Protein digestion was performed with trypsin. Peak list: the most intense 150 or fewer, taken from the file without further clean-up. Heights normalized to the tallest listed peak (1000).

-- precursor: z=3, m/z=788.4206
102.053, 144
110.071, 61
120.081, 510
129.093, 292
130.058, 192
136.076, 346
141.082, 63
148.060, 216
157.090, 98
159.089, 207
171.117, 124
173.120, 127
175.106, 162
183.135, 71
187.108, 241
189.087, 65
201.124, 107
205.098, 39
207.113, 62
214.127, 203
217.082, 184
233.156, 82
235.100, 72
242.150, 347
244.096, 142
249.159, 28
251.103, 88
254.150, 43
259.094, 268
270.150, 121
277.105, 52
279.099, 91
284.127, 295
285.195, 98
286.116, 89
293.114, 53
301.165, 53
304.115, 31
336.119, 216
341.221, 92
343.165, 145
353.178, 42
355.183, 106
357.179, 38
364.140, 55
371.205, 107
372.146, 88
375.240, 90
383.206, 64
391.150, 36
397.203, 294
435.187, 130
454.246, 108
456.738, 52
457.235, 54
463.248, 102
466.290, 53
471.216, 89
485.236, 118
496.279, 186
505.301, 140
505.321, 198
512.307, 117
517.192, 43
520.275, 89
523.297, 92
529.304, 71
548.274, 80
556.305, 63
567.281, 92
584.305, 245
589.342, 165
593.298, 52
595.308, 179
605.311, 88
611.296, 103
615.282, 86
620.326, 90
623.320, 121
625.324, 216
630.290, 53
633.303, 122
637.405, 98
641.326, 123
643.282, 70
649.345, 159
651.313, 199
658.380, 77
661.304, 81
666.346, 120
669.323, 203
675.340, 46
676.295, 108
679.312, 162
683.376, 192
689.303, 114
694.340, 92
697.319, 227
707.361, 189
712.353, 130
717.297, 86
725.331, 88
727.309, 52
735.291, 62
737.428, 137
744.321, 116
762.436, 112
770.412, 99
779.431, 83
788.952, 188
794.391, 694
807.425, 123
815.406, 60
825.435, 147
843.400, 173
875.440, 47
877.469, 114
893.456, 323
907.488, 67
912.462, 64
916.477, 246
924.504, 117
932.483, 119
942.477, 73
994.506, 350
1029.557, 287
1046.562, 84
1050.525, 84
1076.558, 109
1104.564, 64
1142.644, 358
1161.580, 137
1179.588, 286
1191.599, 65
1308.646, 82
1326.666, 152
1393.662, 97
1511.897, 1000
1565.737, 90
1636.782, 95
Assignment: VNEQLVLQLFGQTVSSDASSIK [very high, 99%]
Modified residues: none
Elemental formula: C103H171N27O36
Theoretical neutral mass: 2362.2380 Da
Mass error: +0.8 ppm
Bonds covered: 13 of 21
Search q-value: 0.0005
Measured neutral mass: 2362.240 Da
Order taken from the database: V1-E3, L7-Q8, G11-Q12, A18-K22
Peak annotations: 120.081 is Imm-F, 341.221 is internal-QLV, 343.165 is b3, 471.216 is b4, 485.236 is internal-NEQL, 505.301 is y5, 567.281 is b5-NH3, 584.305 is b5, 620.326 is y6, 666.346 is b6-NH3, 683.376 is b6, 707.361 is y7, 779.431 is b7-NH3, 794.391 is y8, 875.440 is y9-H2O, 893.456 is y9, 907.488 is b8-NH3, 924.504 is b8, 994.506 is y10, 1104.564 is y11-H2O, 1161.580 is y12-H2O, 1179.588 is y12, 1308.646 is y13-H2O, 1326.666 is y13
Looks chimeric with: VQDWTNVVVAYEPVWAIGTGLAATSDDAQDIHHSIR/5 at m/z 787.79, with 630.290 is b5, 762.436 is y6, 843.400 is b7, 877.469 is y7, 1076.558 is y9, 1565.737 is y14